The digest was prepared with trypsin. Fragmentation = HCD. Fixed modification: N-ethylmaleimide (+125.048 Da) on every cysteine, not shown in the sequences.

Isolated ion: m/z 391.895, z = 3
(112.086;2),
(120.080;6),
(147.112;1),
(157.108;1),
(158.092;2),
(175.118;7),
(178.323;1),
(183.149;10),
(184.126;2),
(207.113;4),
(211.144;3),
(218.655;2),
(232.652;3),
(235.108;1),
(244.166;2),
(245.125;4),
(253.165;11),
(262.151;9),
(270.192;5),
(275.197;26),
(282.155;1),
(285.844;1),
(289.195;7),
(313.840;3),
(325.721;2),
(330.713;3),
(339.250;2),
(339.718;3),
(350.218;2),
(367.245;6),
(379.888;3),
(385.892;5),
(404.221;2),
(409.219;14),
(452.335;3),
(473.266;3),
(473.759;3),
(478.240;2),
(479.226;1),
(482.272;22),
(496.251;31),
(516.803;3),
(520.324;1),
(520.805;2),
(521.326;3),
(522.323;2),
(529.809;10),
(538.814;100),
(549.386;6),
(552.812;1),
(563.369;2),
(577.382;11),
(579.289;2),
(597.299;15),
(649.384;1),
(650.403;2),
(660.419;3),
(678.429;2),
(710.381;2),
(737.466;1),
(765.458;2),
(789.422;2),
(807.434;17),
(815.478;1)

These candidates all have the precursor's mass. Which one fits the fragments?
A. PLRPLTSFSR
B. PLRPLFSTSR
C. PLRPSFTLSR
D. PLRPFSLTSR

Choice A, PLRPLTSFSR.

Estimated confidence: confident
Interpreted peaks:
175.118,y1
262.151,y2
409.219,y3
496.251,y4
597.299,y5
710.381,y6
807.434,y7
404.221,y7++
482.272,y8++
538.814,y9++
211.144,b2
367.245,b3
184.126,b3++
232.652,b4++
577.382,b5
289.195,b5++
678.429,b6
339.718,b6++
765.458,b7
157.108,y1-H2O
158.092,y1-NH3
245.125,y2-NH3
478.240,y4-H2O
479.226,y4-NH3
579.289,y5-H2O
789.422,y7-H2O
473.266,y8-H2O++
473.759,y8-NH3++
529.809,y9-H2O++
350.218,b3-NH3
660.419,b6-H2O
330.713,b6-H2O++
183.149,a2
339.250,a3
549.386,a5
737.466,a7
385.892,prec-H2O+++
207.113,internal-SF-CO
235.108,internal-SF
270.192,internal-LR
112.086,imm R-NH3
120.080,imm F